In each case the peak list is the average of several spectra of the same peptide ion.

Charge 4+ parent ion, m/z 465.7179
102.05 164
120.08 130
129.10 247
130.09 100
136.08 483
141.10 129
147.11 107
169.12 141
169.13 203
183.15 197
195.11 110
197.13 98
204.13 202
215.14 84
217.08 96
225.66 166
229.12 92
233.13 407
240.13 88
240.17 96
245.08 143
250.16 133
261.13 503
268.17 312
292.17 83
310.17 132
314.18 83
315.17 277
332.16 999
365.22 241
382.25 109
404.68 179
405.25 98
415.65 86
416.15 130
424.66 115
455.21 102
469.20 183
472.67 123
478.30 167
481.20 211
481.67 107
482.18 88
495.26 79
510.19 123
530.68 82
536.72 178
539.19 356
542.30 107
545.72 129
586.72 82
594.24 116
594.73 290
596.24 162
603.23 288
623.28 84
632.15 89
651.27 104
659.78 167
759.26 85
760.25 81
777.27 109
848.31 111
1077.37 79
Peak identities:
147.11 y1
204.13 y2
495.26 y4
777.27 y6
848.31 y7
424.66 y7(2+)
481.20 y8(2+)
545.72 y9(2+)
603.23 y10(2+)
659.78 y11(2+)
261.13 b2
332.16 b3
542.30 b5
129.10 y1-H2O
130.09 y1-NH3
314.18 y3-H2O
315.17 y3-NH3
759.26 y6-H2O
760.25 y6-NH3
415.65 y7-H2O(2+)
416.15 y7-NH3(2+)
536.72 y9-H2O(2+)
594.24 y10-H2O(2+)
594.73 y10-NH3(2+)
651.27 y11-NH3(2+)
197.13 b2-CH4SO
268.17 b3-CH4SO
365.22 b4-CH4SO
478.30 b5-CH4SO
233.13 a2
217.08 int(DE-CO)
229.12 int(LD)
245.08 int(DE)
102.05 immonium E
136.08 immonium Y
ID: M[Oxidation]IAPILDEIADEYQGK, carrying a potassium ion in place of a proton (+37.956 Da) at an undetermined site
How sure: 0.99

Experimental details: This one is from Escherichia coli. Which fragmentation method? HCD.